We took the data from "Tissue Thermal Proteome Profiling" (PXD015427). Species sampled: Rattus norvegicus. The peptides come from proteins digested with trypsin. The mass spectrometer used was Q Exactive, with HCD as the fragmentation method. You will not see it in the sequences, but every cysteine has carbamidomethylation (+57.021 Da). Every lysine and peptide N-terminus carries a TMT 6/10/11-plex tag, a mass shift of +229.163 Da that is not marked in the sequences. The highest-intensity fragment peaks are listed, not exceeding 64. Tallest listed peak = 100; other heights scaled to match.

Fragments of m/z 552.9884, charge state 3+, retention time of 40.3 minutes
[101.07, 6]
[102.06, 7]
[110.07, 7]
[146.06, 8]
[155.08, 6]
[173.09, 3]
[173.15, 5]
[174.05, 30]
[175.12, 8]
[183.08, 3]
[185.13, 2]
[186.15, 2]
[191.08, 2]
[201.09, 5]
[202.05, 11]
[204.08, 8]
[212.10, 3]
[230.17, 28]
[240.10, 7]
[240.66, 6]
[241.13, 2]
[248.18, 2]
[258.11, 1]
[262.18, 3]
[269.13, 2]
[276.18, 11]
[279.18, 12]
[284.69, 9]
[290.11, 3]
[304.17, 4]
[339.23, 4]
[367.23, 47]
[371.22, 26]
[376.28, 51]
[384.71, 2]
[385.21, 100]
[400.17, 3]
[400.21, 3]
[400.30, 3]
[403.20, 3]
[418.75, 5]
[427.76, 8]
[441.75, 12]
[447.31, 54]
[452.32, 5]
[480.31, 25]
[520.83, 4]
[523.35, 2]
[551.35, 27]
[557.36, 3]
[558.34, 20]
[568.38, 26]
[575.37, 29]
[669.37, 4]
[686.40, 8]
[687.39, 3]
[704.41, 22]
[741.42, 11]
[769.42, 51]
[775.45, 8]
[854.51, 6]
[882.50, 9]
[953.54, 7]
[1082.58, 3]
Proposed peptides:
1. HIAW(diox)LAEQAK (0.90)
Mass error: +2.0 ppm
Share of listed intensity explained: 75%
Order not fixed by the main ion series: none
Fragment annotation: [(101.07, "immonium Q"), (102.06, "immonium E"), (110.07, "immonium H"), (173.09, "int. AE-CO"), (183.08, "int. AE-H2O"), (185.13, "int. IA"), (201.09, "int. AE"), (230.17, "whole tag"), (240.10, "int. EQ-H2O"), (240.66, "b2(2+)"), (258.11, "int. EQ"), (276.18, "b3(2+)"), (290.11, "int. AW(diox)"), (339.23, "a1"), (367.23, "b1"), (376.28, "y1"), (385.21, "b4(2+)"), (403.20, "int. IAW(diox)"), (441.75, "b5(2+)"), (447.31, "y2"), (452.32, "a2"), (480.31, "b2"), (523.35, "a3"), (551.35, "b3"), (557.36, "y3-H2O"), (558.34, "y3-NH3"), (575.37, "y3"), (686.40, "y4-H2O"), (687.39, "y4-NH3"), (704.41, "y4"), (741.42, "a4"), (769.42, "b4"), (775.45, "y5"), (854.51, "a5"), (882.50, "b5"), (953.54, "b6"), (1082.58, "b7")]